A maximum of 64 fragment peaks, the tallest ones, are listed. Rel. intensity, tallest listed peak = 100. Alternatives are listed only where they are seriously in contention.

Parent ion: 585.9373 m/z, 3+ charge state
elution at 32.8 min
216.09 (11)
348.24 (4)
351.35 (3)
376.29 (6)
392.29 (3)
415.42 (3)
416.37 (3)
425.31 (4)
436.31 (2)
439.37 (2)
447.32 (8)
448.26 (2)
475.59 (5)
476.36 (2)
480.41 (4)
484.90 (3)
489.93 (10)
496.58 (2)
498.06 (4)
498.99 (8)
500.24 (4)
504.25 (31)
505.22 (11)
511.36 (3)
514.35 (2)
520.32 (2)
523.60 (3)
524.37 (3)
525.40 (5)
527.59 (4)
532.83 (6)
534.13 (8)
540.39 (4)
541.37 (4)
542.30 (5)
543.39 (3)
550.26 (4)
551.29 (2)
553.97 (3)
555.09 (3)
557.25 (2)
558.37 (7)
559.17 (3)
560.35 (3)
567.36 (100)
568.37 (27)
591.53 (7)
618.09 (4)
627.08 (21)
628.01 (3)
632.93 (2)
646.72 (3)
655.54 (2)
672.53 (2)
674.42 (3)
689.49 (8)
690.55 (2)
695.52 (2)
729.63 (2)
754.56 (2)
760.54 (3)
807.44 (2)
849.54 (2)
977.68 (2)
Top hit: [Gln->pyro-Glu]-QHTQHFSFANAGASNR (99%)
Chemical formula: C75H106N26O24
Calculated mass: 1754.7873 Da
Cleavages seen: 7 of 15
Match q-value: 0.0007
Organism: Saccharomyces cerevisiae
Neutral mass: 1754.790 Da
Residues whose order the peaks leave open: Q1-H2, T3-S7, N10-A11, S14-R16
Identified fragments:
ion	m/z
y3	376.29
y4	447.32
y4 iso1	448.26
b8-18(2+) or b14(3+)	489.93
b8(2+)	498.99
y5	504.25
y5 iso1	505.22
b11(2+)	627.08
y7	689.49
y7 iso1	690.55
y14(2+)	754.56
y8	760.54
b7	849.54

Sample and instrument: Derived from Saccharomyces cerevisiae. Enzyme: trypsin. Spectra were acquired by CID fragmentation; the instrument was LTQ Orbitrap Velos. Fragment masses are of low resolution, good to about 0.5 m/z.